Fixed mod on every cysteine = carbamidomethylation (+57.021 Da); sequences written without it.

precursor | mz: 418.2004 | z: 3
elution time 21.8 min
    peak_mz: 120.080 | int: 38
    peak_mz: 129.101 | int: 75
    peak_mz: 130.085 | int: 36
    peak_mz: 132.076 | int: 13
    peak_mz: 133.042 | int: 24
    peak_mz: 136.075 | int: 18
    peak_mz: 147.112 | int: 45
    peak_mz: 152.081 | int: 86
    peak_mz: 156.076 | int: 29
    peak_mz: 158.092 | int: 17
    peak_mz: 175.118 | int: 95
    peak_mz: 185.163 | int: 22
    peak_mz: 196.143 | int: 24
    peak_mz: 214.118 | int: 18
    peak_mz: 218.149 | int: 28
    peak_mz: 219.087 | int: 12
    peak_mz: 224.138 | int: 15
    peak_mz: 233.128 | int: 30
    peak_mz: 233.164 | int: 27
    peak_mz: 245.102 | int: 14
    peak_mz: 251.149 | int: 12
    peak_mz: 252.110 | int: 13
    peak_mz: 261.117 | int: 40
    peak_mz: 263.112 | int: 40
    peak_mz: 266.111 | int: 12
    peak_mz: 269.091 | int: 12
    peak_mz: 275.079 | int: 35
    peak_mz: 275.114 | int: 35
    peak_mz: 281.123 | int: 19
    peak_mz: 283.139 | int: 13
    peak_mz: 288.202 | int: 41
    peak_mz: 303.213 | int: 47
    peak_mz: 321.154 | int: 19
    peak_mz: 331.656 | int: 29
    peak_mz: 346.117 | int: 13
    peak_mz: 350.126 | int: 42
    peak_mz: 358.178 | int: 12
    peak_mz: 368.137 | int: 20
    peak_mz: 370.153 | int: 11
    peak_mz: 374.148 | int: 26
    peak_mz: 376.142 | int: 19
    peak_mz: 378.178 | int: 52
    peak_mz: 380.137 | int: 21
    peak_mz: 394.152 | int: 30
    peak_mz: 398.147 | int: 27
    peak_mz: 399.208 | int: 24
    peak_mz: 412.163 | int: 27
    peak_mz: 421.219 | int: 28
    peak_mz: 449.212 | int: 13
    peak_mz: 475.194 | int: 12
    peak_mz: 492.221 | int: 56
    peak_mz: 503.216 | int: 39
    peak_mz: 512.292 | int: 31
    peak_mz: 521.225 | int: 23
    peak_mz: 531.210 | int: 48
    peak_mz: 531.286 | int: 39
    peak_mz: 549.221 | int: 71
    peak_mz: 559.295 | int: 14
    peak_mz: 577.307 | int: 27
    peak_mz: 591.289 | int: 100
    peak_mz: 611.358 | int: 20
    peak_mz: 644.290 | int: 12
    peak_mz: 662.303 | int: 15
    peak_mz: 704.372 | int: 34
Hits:
1) [+42.0106]-HTMHIVNCAK, probable
Modifications: acetylation on the N-terminus; Precursor mass error: -4.7 ppm; From protein: Probable transaldolase (tal, A5FID4); Location: 171-180; Species: Flavobacterium johnsoniae; Neutral mass: 1251.579 Da; Order not shown by the fragments: H1-T2
Explained peaks:
    peak_mz: 120.080 | int: 38 | ann: unassigned
    peak_mz: 129.101 | int: 75 | ann: y1-H2O
    peak_mz: 130.085 | int: 36 | ann: y1-NH3
    peak_mz: 132.076 | int: 13 | ann: unassigned
    peak_mz: 133.042 | int: 24 | ann: Imm-C(cam)
    peak_mz: 136.075 | int: 18 | ann: unassigned
    peak_mz: 147.112 | int: 45 | ann: y1
    peak_mz: 152.081 | int: 86 | ann: a1
    peak_mz: 156.076 | int: 29 | ann: unassigned
    peak_mz: 158.092 | int: 17 | ann: unassigned
    peak_mz: 175.118 | int: 95 | ann: unassigned
    peak_mz: 185.163 | int: 22 | ann: unassigned
    peak_mz: 196.143 | int: 24 | ann: unassigned
    peak_mz: 214.118 | int: 18 | ann: int. VN
    peak_mz: 218.149 | int: 28 | ann: y2
    peak_mz: 219.087 | int: 12 | ann: unassigned
    peak_mz: 224.138 | int: 15 | ann: unassigned
    peak_mz: 233.128 | int: 30 | ann: unassigned
    peak_mz: 233.164 | int: 27 | ann: unassigned
    peak_mz: 245.102 | int: 14 | ann: unassigned
    peak_mz: 251.149 | int: 12 | ann: int. HI
    peak_mz: 252.110 | int: 13 | ann: unassigned
    peak_mz: 261.117 | int: 40 | ann: unassigned
    peak_mz: 263.112 | int: 40 | ann: b2-H2O
    peak_mz: 266.111 | int: 12 | ann: b4-H2O^2
    peak_mz: 269.091 | int: 12 | ann: unassigned
    peak_mz: 275.079 | int: 35 | ann: int. NC
    peak_mz: 275.114 | int: 35 | ann: b4^2
    peak_mz: 281.123 | int: 19 | ann: b2
    peak_mz: 283.139 | int: 13 | ann: unassigned
    peak_mz: 288.202 | int: 41 | ann: unassigned
    peak_mz: 303.213 | int: 47 | ann: unassigned
    peak_mz: 321.154 | int: 19 | ann: unassigned
    peak_mz: 331.656 | int: 29 | ann: b5^2
    peak_mz: 346.117 | int: 13 | ann: int. NCA
    peak_mz: 350.126 | int: 42 | ann: unassigned
    peak_mz: 358.178 | int: 12 | ann: unassigned
    peak_mz: 368.137 | int: 20 | ann: unassigned
    peak_mz: 370.153 | int: 11 | ann: int. TMH
    peak_mz: 374.148 | int: 26 | ann: int. VNC
    peak_mz: 376.142 | int: 19 | ann: unassigned
    peak_mz: 378.178 | int: 52 | ann: y3
    peak_mz: 380.137 | int: 21 | ann: unassigned
    peak_mz: 394.152 | int: 30 | ann: b3-H2O
    peak_mz: 398.147 | int: 27 | ann: unassigned
    peak_mz: 399.208 | int: 24 | ann: unassigned
    peak_mz: 412.163 | int: 27 | ann: b3
    peak_mz: 421.219 | int: 28 | ann: y7^2
    peak_mz: 449.212 | int: 13 | ann: unassigned
    peak_mz: 475.194 | int: 12 | ann: y4-NH3
    peak_mz: 492.221 | int: 56 | ann: y4
    peak_mz: 503.216 | int: 39 | ann: unassigned
    peak_mz: 512.292 | int: 31 | ann: unassigned
    peak_mz: 521.225 | int: 23 | ann: a4
    peak_mz: 531.210 | int: 48 | ann: b4-H2O
    peak_mz: 531.286 | int: 39 | ann: unassigned
    peak_mz: 549.221 | int: 71 | ann: b4
    peak_mz: 559.295 | int: 14 | ann: unassigned
    peak_mz: 577.307 | int: 27 | ann: unassigned
    peak_mz: 591.289 | int: 100 | ann: y5
    peak_mz: 611.358 | int: 20 | ann: unassigned
    peak_mz: 644.290 | int: 12 | ann: b5-H2O
    peak_mz: 662.303 | int: 15 | ann: b5
    peak_mz: 704.372 | int: 34 | ann: y6

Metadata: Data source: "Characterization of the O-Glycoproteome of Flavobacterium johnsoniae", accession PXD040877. The sample analysed here came from Flavobacterium johnsoniae UW101. Sample details: strain: UW101; material: soluble fraction; extract: SDS-PAGE gel bands, trypsin digest. Proteins were subjected to digestion with trypsin. Instrument of acquisition: Orbitrap Fusion Lumos.